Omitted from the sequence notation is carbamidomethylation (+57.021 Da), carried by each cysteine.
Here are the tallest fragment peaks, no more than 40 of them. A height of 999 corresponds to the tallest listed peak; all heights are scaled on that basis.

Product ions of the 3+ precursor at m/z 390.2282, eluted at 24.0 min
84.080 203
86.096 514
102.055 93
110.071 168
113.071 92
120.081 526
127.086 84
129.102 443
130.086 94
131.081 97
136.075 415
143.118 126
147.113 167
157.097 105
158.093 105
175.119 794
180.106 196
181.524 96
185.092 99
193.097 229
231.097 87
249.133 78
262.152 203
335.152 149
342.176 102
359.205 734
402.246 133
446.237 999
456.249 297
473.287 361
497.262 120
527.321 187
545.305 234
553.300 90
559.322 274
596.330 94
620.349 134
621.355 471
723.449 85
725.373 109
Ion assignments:
  446.237 y4
  175.119 y1
  359.205 y3
  86.096 imm(L/I)
  545.305 y5
  84.080 imm(K-NH3)
  262.152 y2
  180.106 y3++
  527.321 b5
  157.097 int SP-CO
  158.093 y1-NH3
  342.176 y3-NH3
  185.092 int SP
  102.055 imm(E)
Assignment: VKLEGPVSPSR (near certain)
Mods: none
Formula: C51H89N15O16
Calculated mass: 1167.6612 Da
Mass error: +1.4 ppm

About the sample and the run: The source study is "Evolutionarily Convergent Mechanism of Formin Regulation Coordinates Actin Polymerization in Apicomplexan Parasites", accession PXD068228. The sample derives from Toxoplasma gondii ME49. The study asks how formin 1 (FRM1) in Toxoplasma gondii is positioned at the parasite apex and regulated during the switch from intracellular replication to motility. Proteins bound to beads, likely co-purifying with FRM1, were identified by mass spectrometry; this revealed a complex with a protein methyltransferase. The sample: strain: ME49; extract: in-gel tryptic digest. Digest: trypsin. These spectra were measured on Orbitrap Eclipse.